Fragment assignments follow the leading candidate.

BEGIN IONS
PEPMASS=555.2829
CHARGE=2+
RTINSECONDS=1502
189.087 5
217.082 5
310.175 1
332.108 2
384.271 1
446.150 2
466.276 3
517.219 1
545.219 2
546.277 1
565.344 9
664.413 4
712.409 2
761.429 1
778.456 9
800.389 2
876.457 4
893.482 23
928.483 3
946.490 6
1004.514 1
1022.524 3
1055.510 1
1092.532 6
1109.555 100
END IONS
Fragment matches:
m/z 310.18: y_2
m/z 466.28: y_3
m/z 565.34: y_4
m/z 664.41: y_5
m/z 778.46: y_6
m/z 893.48: y_7
m/z 1022.52: y_8
m/z 217.08: b_2
m/z 332.11: b_3
m/z 446.15: b_4
m/z 545.22: b_5
m/z 800.39: b_7
m/z 928.48: b_8
m/z 761.43: y_6-NH3
m/z 876.46: y_7-NH3
m/z 1004.51: y_8-H2O
m/z 189.09: a_2
m/z 546.28: parent-H2O²⁺
m/z 1109.56: parent
m/z 384.27: int. VRK
Leading candidate: SEDNVVRKY
Conf.: near certain
PTMs: none; Theoretical neutral mass: 1108.5513 Da; Error: -0.0 ppm; Explained intensity: 92%; Bond coverage: 8 of 8; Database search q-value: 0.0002; Neutral mass: 1108.551 Da

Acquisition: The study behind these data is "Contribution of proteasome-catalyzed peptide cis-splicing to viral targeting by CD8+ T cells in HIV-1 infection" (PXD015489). organism=Homo sapiens. Conditions of this sample: strain: C8166; material: T cell line cells; treatment: HIV-1 IIIB infection; extract: HLA class I-bound peptides (W6/32 immunoprecipitation). The peptides were not produced by a protease digestion step. The mass spectrometer used for acquisition was Orbitrap Fusion Lumos.